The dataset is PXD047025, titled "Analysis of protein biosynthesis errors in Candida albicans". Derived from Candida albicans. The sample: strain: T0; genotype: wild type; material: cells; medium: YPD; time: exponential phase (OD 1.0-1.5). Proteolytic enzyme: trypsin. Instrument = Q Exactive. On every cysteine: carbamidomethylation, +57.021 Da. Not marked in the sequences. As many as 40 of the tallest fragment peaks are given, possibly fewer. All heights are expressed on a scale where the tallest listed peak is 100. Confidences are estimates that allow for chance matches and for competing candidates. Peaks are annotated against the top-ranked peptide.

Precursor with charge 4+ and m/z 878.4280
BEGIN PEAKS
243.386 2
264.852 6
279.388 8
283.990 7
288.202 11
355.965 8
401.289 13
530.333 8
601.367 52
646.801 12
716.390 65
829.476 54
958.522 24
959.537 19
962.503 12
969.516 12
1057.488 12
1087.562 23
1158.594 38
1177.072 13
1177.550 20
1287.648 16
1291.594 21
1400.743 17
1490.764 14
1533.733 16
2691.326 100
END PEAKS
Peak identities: 288.202 y2; 401.289 y3; 530.333 y4; 601.367 y5; 716.390 y6; 829.476 y7; 958.522 y8; 1087.562 y9; 1158.594 y10; 1287.648 y11; 1400.743 y12; 2691.326 y23; 1177.072 b22(2+)
First choice: GASDGGLYVPHSPNRFPGWDIEAEELDAELLR, probability 90%
Formula: C156H232N42O51 | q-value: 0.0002 | Protein's organism: Candida albicans